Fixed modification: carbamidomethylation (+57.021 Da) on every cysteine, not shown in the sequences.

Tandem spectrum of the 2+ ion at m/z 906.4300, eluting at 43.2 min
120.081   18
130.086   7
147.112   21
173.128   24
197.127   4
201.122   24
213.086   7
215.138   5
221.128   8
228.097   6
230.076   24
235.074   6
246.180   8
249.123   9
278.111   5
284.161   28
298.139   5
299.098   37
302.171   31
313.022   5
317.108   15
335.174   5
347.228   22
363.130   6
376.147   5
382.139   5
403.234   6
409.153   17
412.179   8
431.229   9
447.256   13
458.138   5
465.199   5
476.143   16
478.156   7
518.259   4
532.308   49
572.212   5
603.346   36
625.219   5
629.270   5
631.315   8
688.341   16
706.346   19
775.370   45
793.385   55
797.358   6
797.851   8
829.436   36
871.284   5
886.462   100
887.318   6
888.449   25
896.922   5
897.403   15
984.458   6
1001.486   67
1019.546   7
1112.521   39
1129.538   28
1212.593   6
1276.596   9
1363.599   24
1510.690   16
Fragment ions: 147.112 is y1 +K, 246.180 is y2 +V, 347.228 is y3 +T, 532.308 is y5 +GQ, 603.346 is y6 +A, 829.436 is y8 +PE, 886.462 is y9 +G, 1001.486 is y10 +D, 1129.538 is y11 +Q, 1276.596 is y12 +M[Oxidation], 1363.599 is y13 +S, 1510.690 is y14 +F, 201.122 is b2 +SL, 302.171 is b3 +T, 130.086 is y1-NH3, 984.458 is y10-NH3, 1112.521 is y11-NH3, 797.358 is y15-H2O++, 797.851 is y15-NH3++, 284.161 is b3-H2O, 431.229 is b4-H2O, 518.259 is b5-H2O, 173.128 is a2, 197.127 is int(LT-H2O), 215.138 is int(LT), 221.128 is int(TF-CO), 235.074 is int(SM[Oxidation]), 249.123 is int(TF), 298.139 is int(PEA), 363.130 is int(SM[Oxidation]Q), 382.139 is int(FSM[Oxidation]), 478.156 is int(SM[Oxidation]QD), 120.081 is imm F
Proposed peptide: SLTFSM[Oxidation]QDGPEAGQTVK
How sure: near certain
PTMs: oxidation on M6; Calculated mass: 1810.8407 Da; Matched intensity: 62%; Backbone bonds with an ion: 13 of 16; Protein: Bis(5'-adenosyl)-triphosphatase (FHIT, P49789); Organism: Homo sapiens; Order taken from the database: S1-L2, P10-E11, G13-Q14

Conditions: The sample was taken from Homo sapiens. Acquired with HCD fragmentation.